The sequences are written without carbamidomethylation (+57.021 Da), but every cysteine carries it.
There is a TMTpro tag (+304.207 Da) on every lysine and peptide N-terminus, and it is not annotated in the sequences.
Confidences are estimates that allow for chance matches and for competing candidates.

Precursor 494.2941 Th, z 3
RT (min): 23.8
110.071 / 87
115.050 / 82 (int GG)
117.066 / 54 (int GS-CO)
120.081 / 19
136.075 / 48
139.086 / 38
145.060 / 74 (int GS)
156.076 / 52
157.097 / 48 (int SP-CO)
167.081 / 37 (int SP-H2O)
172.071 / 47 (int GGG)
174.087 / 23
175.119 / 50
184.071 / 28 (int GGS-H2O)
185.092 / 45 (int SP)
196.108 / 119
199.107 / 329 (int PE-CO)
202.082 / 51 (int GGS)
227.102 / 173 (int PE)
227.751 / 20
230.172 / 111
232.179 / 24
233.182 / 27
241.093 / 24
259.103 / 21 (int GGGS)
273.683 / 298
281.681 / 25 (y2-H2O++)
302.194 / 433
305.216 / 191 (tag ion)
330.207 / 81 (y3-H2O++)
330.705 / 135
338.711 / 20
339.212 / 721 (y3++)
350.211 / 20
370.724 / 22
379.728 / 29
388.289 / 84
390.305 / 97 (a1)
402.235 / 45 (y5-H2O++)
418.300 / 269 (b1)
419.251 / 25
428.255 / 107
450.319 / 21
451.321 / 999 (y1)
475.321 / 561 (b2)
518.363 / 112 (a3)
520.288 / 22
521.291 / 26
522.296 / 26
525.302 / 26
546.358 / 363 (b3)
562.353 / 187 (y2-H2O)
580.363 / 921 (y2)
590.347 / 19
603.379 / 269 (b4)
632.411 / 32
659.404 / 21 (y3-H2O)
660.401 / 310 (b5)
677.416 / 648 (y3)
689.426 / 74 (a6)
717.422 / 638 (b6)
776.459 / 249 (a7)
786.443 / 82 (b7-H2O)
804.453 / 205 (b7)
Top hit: LGAGGGSPEK (prob. 99%)
Modifications: only the fixed ones; Mass error: +4.2 ppm; Explained intensity: 80%; Cleavages seen: 9 of 9; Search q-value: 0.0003; From protein: E3 ubiquitin-protein ligase CHIP (STUB1, Q9UNE7); Position in protein: 13-22; Protein's organism: Homo sapiens; Order not fixed by the main ion series: none

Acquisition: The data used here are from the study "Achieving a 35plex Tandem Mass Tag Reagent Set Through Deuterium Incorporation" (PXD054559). This sample is of Homo sapiens origin. Sample conditions: material: cells. Protein cleavage by trypsin. MS2 fragmentation method: HCD.